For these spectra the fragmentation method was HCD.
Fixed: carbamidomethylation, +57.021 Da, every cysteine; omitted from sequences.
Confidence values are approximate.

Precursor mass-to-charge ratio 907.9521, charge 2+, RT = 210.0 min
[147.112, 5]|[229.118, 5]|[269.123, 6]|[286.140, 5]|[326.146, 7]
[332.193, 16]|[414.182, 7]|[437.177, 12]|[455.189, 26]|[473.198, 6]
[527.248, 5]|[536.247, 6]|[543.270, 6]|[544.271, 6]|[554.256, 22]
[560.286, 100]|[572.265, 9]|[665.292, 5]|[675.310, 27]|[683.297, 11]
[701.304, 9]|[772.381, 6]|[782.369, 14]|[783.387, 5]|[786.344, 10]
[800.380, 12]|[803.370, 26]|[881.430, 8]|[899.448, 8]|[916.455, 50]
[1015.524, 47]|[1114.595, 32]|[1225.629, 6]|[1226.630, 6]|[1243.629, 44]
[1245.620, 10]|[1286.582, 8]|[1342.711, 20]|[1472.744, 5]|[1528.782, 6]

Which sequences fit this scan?
GAGTGEVEVVIQDPMGQK (prob. 99%)

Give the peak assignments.
  147.112 y1
  229.118 internal-EV
  269.123 b4-H2O
  286.140 internal-GEV
  326.146 b5-H2O
  332.193 y3
  414.182 internal-PMGQ
  455.189 b6-H2O
  473.198 b6
  544.271 a7
  554.256 b7-H2O
  560.286 y5
  572.265 b7
  675.310 y6
  683.297 b8-H2O
  701.304 b8
  772.381 a9
  782.369 b9-H2O
  786.344 y7-NH3
  800.380 b9
  803.370 y7
  881.430 b10-H2O
  899.448 b10
  916.455 y8
  1015.524 y9
  1114.595 y10
  1225.629 y11-H2O
  1226.630 y11-H2O 13C
  1243.629 y11
  1342.711 y12
  1528.782 y14

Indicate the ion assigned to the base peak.
Assignment for m/z 560.286: y5, i.e. the last 5 residues (PMGQK), charge 1+.

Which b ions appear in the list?
b6, b7, b8, b9 and b10.